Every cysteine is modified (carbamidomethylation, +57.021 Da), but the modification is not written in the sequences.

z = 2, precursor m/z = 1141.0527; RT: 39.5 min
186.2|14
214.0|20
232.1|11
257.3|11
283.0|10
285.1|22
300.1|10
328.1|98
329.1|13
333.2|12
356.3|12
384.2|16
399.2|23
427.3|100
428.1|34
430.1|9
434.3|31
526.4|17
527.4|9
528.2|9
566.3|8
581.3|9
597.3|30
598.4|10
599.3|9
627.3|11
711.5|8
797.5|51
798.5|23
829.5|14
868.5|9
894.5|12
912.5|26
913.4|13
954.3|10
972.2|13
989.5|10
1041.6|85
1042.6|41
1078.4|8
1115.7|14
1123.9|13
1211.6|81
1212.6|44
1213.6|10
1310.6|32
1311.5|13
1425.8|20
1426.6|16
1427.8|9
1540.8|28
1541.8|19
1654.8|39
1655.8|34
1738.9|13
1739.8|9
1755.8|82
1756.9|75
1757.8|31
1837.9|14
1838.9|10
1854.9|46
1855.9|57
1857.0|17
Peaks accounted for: 232.1 y2; 333.2 y3; 434.3 y4; 597.3 y5; 797.5 y7; 912.5 y8; 1041.6 y9; 1211.6 y11; 1310.6 y12; 1425.8 y13; 1540.8 y14; 1654.8 y15; 1755.8 y16; 1854.9 y17; 328.1 b3; 427.3 b4; 526.4 b5; 627.3 b6; 894.5 y8-H2O; 1837.9 y17-NH3; 186.2 a2; 300.1 a3; 399.2 a4; 428.1 b4 isotope; 598.4 y5 isotope; 798.5 y7 isotope; 913.4 y8 isotope; 1042.6 y9 isotope; 1212.6 y11 isotope; 1311.5 y12 isotope; 1426.6 y13 isotope; 1541.8 y14 isotope; 1655.8 y15 isotope; 1756.9 y16 isotope; 1838.9 y17-NH3 isotope; 1855.9 y17 isotope
Sequence: (+43.01)-VANVVTNDDVAVEDSLYTTGR (prob. 85%)
Theoretical neutral mass: 2280.0870 Da | Mass error: +1.7 ppm | Intensity explained: 78% | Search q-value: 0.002 | Measured neutral mass: 2280.091 Da

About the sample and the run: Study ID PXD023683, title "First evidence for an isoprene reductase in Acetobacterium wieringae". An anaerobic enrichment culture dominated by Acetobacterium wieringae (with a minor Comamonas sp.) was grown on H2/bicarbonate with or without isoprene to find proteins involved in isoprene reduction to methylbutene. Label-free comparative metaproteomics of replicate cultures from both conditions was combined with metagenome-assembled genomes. Experimental condition: organism: enrichment culture (Acetobacterium wieringae and Comamonas sp.); material: cells; medium: H2/bicarbonate minimal medium; treatment: isoprene; time: 10 days. The digestion used trypsin. For these measurements the instrument was Orbitrap Fusion Lumos and fragmentation was done by HCD. Fragments were measured at unit resolution, so match them within 0.5 m/z.